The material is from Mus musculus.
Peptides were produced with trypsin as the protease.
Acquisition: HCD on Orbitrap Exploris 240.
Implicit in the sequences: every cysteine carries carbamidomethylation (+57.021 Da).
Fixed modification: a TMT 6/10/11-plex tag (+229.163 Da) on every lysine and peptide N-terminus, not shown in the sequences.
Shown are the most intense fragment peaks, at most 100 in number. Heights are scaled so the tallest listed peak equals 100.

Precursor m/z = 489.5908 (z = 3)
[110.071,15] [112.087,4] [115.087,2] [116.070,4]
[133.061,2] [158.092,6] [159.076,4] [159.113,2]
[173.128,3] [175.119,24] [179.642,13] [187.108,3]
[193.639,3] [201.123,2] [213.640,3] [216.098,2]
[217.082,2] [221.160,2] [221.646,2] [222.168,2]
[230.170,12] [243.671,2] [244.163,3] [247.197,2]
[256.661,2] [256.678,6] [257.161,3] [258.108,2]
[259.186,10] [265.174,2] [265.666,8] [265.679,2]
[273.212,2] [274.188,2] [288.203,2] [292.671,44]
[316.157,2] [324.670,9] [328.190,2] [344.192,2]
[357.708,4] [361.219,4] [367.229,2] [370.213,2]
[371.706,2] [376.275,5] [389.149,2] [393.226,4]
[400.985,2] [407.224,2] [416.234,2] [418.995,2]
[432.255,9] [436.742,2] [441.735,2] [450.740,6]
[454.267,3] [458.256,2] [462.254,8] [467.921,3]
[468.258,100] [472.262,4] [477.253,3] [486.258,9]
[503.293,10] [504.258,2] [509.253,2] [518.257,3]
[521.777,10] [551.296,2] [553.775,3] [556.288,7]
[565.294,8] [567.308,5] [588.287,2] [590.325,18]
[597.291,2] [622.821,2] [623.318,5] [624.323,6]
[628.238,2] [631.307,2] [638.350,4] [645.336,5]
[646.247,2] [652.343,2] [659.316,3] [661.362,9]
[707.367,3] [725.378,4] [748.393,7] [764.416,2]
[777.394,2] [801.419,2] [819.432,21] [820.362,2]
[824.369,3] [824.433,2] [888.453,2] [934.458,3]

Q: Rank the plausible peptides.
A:
* RM[+15.9949]DASASAASVR: 99%

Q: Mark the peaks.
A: 112.09 = immonium R-NH3; 158.09 = y1-NH3; 175.12 = y1; 193.64 = b1++; 230.17 = cleaved tag; 257.16 = y2-NH3; 274.19 = y2; 316.16 = b3-NH3++; 324.67 = b3++; 344.19 = y3-NH3; 361.22 = y3; 432.26 = y4; 468.26 = precursor-CH4SO+++; 503.29 = y5; 509.25 = b8-H2O++; 518.26 = b8++; 553.78 = b9++; 588.29 = b10-H2O++; 590.33 = y6; 597.29 = b10++; 631.31 = b3-NH3; 661.36 = y7; 748.39 = y8; 801.42 = y9-H2O; 819.43 = y9; 934.46 = y10